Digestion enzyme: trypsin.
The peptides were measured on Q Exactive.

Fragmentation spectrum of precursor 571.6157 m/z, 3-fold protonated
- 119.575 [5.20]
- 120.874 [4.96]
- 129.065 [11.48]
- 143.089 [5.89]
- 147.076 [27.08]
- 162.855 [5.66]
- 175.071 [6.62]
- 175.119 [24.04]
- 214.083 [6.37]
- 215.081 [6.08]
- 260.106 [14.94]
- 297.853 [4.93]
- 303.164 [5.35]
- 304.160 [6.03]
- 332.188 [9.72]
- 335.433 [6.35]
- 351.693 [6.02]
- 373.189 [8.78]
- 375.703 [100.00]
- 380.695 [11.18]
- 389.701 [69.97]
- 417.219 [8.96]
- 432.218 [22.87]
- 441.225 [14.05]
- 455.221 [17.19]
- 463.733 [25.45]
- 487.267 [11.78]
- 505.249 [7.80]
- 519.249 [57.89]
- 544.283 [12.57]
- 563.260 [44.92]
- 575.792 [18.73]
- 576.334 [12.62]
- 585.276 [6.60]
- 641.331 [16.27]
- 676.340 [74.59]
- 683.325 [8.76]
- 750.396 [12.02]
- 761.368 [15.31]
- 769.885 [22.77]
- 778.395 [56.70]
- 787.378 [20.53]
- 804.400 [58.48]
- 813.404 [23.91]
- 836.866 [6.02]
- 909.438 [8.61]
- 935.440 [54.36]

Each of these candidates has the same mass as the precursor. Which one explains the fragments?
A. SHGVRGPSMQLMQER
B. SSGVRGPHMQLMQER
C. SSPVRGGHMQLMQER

Choice B, SSGVRGPHMQLMQER. The counts of b and y ions that match are 14 for A, 20 for B and 17 for C.

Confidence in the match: 99%
Annotation:
147.076 a2
175.071 b2
175.119 y1
214.083 b3-H2O
260.106 int. MQ
304.160 y2
373.189 int. MQL
380.695 b8-H2O²⁺
389.701 b8²⁺
432.218 y3
455.221 b9²⁺
487.267 b5
519.249 b10²⁺
544.283 b6
563.260 y4
575.792 b11²⁺
585.276 y9²⁺
641.331 b7
676.340 y5
683.325 y11-NH3²⁺
750.396 a8
761.368 b8-NH3
769.885 y13²⁺
778.395 b8
787.378 y6-NH3
804.400 y6
813.404 y14²⁺
909.438 b9
935.440 y7